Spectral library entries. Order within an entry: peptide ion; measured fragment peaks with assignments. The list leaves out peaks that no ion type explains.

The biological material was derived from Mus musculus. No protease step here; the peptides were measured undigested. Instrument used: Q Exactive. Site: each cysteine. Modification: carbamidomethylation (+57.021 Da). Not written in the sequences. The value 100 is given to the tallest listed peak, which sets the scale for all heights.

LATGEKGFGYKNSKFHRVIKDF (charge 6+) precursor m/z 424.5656
110.0718 ... 1% (immonium H)
120.0811 ... 37% (immonium F)
131.0811 ... 1% (int(TG-CO))
136.0755 ... 8% (immonium Y)
141.0656 ... 1% (int(TG-H2O))
145.0970 ... 8% (int(AT-CO))
157.1340 ... 5% (a2)
159.0766 ... 4% (int(TG))
166.0863 ... 6% (y1)
173.0923 ... 4% (int(AT))
185.1281 ... 3% (b2)
281.1129 ... 2% (y2)
687.3741 ... 1% (y11-NH3++)
691.0405 ... 2% (y17+++)
914.5178 ... 2% (y7)
1061.5825 ... 5% (y8)
1179.6245 ... 6% (y20++)
1276.7083 ... 4% (y10)
1390.7574 ... 13% (y11)
1518.8506 ... 5% (y12)
1738.9333 ... 9% (y14)
1943.0314 ... 20% (y16)
2071.1057 ... 7% (y17)
2239.1809 ... 13% (y19-H2O)
2257.1836 ... 100% (y19)
2340.2041 ... 14% (y20-H2O)
2358.2302 ... 75% (y20)
Match confidence: very strong, 99%

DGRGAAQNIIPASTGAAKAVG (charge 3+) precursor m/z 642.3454
101.0693 ... 5% (immonium Q)
141.1020 ... 6% (int(PA-CO))
169.0971 ... 9% (int(PA))
171.1125 ... 3% (int(AV))
175.1071 ... 2% (y2)
200.1391 ... 5% (int(AK))
256.1288 ... 4% (int(PAS))
374.2383 ... 3% (y4)
445.2766 ... 3% (y5)
485.2325 ... 4% (int(PASTGA))
528.2534 ... 4% (b6)
573.3406 ... 4% (y7)
656.3070 ... 17% (b7)
674.3826 ... 4% (y8)
753.3240 ... 12% (b8-NH3)
761.4145 ... 8% (y9)
770.3531 ... 99% (b8)
832.4570 ... 4% (y10)
875.9628 ... 5% (b19++)
883.4371 ... 84% (b9)
911.4894 ... 7% (y11-H2O)
929.5044 ... 100% (y11)
968.5251 ... 16% (a10)
996.5211 ... 40% (b10)
1042.5950 ... 3% (y12)
Match confidence: very strong, 99%

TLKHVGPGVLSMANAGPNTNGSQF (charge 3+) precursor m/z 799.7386
101.0695 ... 46% (immonium Q)
110.0717 ... 27% (immonium H)
120.0809 ... 100% (immonium F)
166.0862 ... 73% (y1)
187.1439 ... 37% (a2)
201.1226 ... 9% (int(LS))
212.1025 ... 34% (int(PN))
215.1389 ... 9% (b2)
216.0982 ... 24% (int(NT))
276.1338 ... 70% (y2-H2O)
277.1176 ... 47% (y2-NH3)
294.1455 ... 41% (y2)
484.2156 ... 12% (int(PNTNG))
501.8073 ... 36% (b10++)
579.3574 ... 20% (b5)
646.3608 ... 14% (b13++)
703.3824 ... 36% (b14++)
738.9010 ... 55% (b15++)
872.9515 ... 29% (b18++)
889.5261 ... 31% (b9)
903.3993 ... 16% (y9-H2O)
914.9717 ... 13% (b19-NH3++)
923.4770 ... 23% (b19++)
1009.0151 ... 16% (b21++)
1052.5184 ... 43% (b22++)
1071.6128 ... 14% (b11-H2O)
1089.6392 ... 31% (b11)
1108.0580 ... 11% (b23-NH3++)
1116.5652 ... 18% (b23++)
1533.8115 ... 64% (b16)
2086.0469 ... 24% (b22-H2O)
Match confidence: very strong, 99%